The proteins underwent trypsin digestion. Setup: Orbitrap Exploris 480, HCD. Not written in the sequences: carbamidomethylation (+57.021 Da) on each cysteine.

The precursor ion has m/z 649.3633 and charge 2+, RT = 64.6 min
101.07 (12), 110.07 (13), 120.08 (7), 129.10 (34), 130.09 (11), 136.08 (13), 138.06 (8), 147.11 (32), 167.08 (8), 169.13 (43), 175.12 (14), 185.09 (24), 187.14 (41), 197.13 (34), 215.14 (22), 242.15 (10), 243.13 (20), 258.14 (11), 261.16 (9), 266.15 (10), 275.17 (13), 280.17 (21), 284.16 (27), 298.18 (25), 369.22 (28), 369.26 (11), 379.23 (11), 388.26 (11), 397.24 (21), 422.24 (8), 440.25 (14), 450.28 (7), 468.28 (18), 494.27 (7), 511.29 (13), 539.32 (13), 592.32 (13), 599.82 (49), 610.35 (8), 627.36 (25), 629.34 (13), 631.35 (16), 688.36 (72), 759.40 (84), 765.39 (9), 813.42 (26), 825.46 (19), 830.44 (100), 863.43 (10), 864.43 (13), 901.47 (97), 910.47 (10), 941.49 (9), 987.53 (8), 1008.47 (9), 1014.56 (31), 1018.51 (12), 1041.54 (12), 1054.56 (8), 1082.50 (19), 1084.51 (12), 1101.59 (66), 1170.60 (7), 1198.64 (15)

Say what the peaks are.
Q immonium (101.07), y1-18 (129.10), y1-17 (130.09), y1 (147.11), int(PS-18) (167.08), a2 (169.13), int(PS) (185.09), b2 (197.13), int(EL-28) (215.14), int(LQ) (242.15), int(EL) (243.13), y2-17 (258.14), b3-18 (266.15), y2 (275.17), int(PSL-18) (280.17), b3 (284.16), int(PSL) (298.18), int(PSLA) (369.22), b4-18 (379.23), y3 (388.26), b4 (397.24), b5 (468.28), int(PSLAAA) (511.29), b6 (539.32), y13(2+) (599.82), b7 (610.35), y6 (631.35), y7 (688.36), y8 (759.40), y9 (830.44), y10 (901.47), b11 (910.47), y11 (1014.56), y12 (1101.59), y13 (1198.64)

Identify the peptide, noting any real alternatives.
VPSLAAAGGGELQK (fairly confident, 90%)

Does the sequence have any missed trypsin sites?
There are none.

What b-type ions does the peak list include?
b2, b3, b4, b5, b6, b7 and b11.

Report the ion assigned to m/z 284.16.
The ion b3 accounts for m/z 284.16: the first 3 residues (VPS), charge 1+.

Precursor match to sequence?
Calc. m/z 649.3592, error +6.4 ppm.